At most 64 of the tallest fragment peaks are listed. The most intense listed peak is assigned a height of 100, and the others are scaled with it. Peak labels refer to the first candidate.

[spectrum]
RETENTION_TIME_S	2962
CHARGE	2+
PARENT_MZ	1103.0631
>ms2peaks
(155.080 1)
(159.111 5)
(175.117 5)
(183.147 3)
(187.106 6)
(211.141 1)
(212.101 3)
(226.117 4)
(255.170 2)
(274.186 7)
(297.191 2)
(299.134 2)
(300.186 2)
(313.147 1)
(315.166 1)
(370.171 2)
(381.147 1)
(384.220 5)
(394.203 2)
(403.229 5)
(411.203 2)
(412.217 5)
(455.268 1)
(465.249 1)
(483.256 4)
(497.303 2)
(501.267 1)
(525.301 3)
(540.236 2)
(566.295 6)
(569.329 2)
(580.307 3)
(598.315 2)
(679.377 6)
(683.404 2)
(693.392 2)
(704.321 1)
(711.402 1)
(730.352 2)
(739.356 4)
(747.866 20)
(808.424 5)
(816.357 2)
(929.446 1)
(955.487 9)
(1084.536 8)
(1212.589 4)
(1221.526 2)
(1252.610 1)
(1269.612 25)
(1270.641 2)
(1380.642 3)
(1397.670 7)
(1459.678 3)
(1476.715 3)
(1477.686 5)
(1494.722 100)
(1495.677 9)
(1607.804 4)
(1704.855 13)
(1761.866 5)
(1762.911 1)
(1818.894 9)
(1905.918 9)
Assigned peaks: internal-GP at 155.080 | a2+ at 159.111 | y1+ at 175.117 | b2+ at 187.106 | internal-GGP at 212.101 | internal-PQ at 226.117 | y2+ at 274.186 | internal-SGGP at 299.134 | internal-LSGG at 315.166 | y3+ at 403.229 | b6-H2O+ at 483.256 | b6+ at 501.267 | y4+ at 566.295 | b7-H2O+ at 580.307 | b7+ at 598.315 | y5+ at 679.377 | a8+ at 683.404 | b8-H2O+ at 693.392 | b8+ at 711.402 | y12-NH3++ at 739.356 | y12++ at 747.866 | y6+ at 808.424 | y7+ at 955.487 | y8+ at 1084.536 | y9+ at 1212.589 | y10+ at 1269.612 | y11-NH3+ at 1380.642 | y11+ at 1397.670 | y12-H2O+ at 1476.715 | y12-NH3+ at 1477.686 | y12+ at 1494.722 | y13+ at 1607.804 | y14+ at 1704.855 | y15+ at 1761.866 | y16+ at 1818.894 | y17+ at 1905.918
Assignment: SVLSGGPLPQGQEFELYEVR (prob. 0.99)
Formula: C99H153N25O32; Error: +0.1 ppm; Explained intensity: 82%; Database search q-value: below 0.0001; Observed mass: 2204.112 Da

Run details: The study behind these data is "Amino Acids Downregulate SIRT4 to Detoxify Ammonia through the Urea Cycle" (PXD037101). Sample: Mus musculus. Recorded for this sample: material: liver; extract: carbamyl-lysine peptide immunoenrichment. Digestion of the proteins employed trypsin. Instrument: Orbitrap Fusion Lumos (fragmentation by HCD).